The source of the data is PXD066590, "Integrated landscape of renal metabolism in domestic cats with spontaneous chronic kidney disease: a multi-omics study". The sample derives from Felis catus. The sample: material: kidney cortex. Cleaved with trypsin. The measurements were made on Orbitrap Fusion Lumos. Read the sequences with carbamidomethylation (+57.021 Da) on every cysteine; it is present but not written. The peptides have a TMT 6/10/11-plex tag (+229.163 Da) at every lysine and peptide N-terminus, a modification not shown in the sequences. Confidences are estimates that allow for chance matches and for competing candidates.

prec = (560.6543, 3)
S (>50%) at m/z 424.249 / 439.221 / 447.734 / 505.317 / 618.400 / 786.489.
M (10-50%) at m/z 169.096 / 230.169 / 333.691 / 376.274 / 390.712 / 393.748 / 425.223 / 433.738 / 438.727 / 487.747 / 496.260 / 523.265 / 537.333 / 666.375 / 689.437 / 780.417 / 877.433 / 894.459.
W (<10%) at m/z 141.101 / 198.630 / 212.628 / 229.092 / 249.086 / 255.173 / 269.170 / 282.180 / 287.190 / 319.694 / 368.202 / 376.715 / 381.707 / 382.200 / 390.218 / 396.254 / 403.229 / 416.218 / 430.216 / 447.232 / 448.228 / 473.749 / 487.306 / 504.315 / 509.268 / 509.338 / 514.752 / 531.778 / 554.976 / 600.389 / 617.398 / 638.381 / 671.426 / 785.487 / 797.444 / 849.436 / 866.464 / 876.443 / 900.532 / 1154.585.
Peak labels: y1 +K = 376.274, y2 +E = 505.317, y3 +L = 618.400, y4 +A = 689.437, y5 +P = 786.489, y5(2+) = 393.748, y6 +N = 900.532, b1 +G = 287.190, b2 +H = 424.249, b2(2+) = 212.628, b3 +L = 537.333, b3(2+) = 269.170, b4 +E = 666.375, b4(2+) = 333.691, b5 +N = 780.417, b5(2+) = 390.712, b6 +N = 894.459, b6(2+) = 447.734, b7(2+) +P = 496.260, b8(2+) +A = 531.778, y2-H2O = 487.306, y3-H2O = 600.389, y4-H2O = 671.426, b5-H2O(2+) = 381.707, b5-NH3(2+) = 382.200, b6-H2O = 876.443, b6-NH3 = 877.433, b6-H2O(2+) = 438.727, b6-NH3(2+) = 439.221, b7-NH3(2+) = 487.747, b8-NH3(2+) = 523.265, a2 = 396.254, a3 = 509.338, a4 = 638.381, a6 = 866.464, p-NH3(3+) = 554.976, internal PA-CO = 141.101, internal PA = 169.096, internal NN = 229.092, internal PAL = 282.180, intact tag = 230.169
Match: GHLENNPALEK, probability 99%
Modified residues: only the fixed ones
Molecular formula: C68[13C]8H124N18[15N]2O22
Precursor mass error: +0.2 ppm
Explained intensity: 87%
Backbone bonds with an ion: 10 of 10
Order not shown by the fragments: none